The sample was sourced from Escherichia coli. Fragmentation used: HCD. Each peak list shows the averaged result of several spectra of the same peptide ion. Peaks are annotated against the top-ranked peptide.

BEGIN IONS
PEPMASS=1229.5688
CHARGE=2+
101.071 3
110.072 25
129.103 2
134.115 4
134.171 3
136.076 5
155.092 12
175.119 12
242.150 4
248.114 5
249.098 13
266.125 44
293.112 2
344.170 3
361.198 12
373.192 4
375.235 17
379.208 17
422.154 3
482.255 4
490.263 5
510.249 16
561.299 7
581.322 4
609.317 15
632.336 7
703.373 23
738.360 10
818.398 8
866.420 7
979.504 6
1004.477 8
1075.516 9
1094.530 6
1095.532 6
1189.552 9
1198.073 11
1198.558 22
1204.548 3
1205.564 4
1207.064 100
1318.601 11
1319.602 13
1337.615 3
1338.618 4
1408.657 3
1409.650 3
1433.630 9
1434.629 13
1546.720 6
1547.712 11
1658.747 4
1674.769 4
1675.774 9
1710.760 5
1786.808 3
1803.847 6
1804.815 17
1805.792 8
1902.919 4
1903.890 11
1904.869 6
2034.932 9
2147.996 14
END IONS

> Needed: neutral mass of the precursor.
In daltons, 2457.123, from (m/z − 1.00728) × 2.

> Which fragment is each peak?
y1 +R 175.119
y3 +TV 375.235
y4 +D 490.263
y5 +A 561.299
y6 +A 632.336
y7 +A 703.373
y8 +D 818.398
b2 +HQ 266.125
b3 +L 379.208
b4 +M 510.249
b5 +V 609.317
b6 +E 738.360
b7 +Q 866.420
b8 +L 979.504
b9 +D 1094.530
b11 +NE 1337.615
b2-H2O 248.114
b2-NH3 249.098
b3-H2O 361.198
b11-H2O 1319.602
a4 482.255
a5 581.322
internal-QL 242.150
internal-QLM 373.192
imm(Q) 101.071
imm(H) 110.072
b9 13C 1095.532

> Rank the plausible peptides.
HQLMVEQLDNETW(+15.99)DAAADTVR - 99%

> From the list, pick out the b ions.
b2, b3, b4, b5, b6, b7, b8, b9 and b11.